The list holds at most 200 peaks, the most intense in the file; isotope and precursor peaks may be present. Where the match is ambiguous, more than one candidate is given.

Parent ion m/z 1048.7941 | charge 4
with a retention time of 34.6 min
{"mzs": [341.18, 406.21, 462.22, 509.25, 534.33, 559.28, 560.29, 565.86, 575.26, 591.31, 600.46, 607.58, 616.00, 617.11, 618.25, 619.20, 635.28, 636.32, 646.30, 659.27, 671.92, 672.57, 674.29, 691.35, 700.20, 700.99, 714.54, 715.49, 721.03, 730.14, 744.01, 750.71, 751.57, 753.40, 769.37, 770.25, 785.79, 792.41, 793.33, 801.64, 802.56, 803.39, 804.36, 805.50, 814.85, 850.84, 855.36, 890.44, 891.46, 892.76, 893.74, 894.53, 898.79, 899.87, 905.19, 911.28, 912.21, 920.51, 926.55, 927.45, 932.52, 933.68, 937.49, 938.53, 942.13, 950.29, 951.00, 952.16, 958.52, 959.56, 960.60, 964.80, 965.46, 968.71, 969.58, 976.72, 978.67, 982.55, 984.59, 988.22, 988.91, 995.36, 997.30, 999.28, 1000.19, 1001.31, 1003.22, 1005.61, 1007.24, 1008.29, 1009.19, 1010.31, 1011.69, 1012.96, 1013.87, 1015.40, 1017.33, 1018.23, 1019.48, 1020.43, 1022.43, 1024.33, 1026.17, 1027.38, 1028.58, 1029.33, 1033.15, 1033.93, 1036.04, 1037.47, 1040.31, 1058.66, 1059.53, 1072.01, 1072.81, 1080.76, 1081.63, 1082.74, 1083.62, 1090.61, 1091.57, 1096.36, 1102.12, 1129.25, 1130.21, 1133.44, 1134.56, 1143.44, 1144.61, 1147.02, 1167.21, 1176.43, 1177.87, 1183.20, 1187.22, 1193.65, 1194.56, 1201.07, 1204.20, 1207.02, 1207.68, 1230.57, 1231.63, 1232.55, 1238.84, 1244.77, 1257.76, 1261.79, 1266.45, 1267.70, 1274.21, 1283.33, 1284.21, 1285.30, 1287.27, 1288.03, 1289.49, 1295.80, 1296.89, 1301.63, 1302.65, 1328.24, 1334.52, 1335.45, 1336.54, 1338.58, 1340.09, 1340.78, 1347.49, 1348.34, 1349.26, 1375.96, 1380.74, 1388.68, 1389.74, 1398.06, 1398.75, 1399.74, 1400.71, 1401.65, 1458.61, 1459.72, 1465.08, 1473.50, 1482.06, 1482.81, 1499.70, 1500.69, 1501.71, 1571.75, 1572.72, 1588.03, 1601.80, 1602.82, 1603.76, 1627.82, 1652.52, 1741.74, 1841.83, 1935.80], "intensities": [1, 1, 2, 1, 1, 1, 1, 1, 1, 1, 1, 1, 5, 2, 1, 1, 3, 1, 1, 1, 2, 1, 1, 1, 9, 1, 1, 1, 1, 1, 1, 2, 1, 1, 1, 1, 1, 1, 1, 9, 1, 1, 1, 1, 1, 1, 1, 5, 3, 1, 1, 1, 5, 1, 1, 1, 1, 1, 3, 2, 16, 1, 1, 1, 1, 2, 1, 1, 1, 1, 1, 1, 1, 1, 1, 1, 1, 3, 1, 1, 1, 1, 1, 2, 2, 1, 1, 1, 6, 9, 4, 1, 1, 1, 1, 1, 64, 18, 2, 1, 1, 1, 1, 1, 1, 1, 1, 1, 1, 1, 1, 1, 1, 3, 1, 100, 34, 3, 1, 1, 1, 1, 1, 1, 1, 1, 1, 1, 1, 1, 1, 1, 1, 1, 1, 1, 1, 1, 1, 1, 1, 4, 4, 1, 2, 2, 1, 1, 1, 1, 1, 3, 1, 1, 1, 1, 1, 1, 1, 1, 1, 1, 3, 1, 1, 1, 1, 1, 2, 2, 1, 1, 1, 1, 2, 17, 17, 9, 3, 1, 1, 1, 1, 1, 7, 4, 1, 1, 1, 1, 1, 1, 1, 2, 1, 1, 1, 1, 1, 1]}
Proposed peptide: (+229.16)-GTAAENK(+229.16)ENLDPSNLM(+15.99)PPPNQTPAPDQPFALSTVR 90%
Calculated mass: 4191.1312 Da
Precursor mass error: +3.8 ppm
Share of listed intensity explained: 57%
Taxon: Homo sapiens
Measured neutral mass: 4191.147 Da
Stretches of unproven order: G1-D11, P12-L15, P17-N20, P23-A24, P25-Q27, P28-R35
Fragment ions: y11^2 616.00; y13^2 700.20; y14^2 750.71; b11^2 801.64; y8 890.44; y8 13C 891.46; b15^2 1007.24; y19-18^2 or y19-17^2 1008.29; y19^2 1017.33; b16^2 1080.76; y11 1230.57; y11 13C 1231.63; b20^2 1283.33; b21^2 1347.49; b22^2 1398.06; y13 1398.75; y13 13C 1399.74; b24^2 1482.06; y14-17 1482.81

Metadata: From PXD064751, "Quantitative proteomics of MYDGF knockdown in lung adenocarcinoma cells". Sampled organism(s): Homo sapiens. Proteolytic enzyme: trypsin. Spectra from Orbitrap Fusion Lumos, fragmentation method CID. Fragment m/z values are accurate only to about 0.5.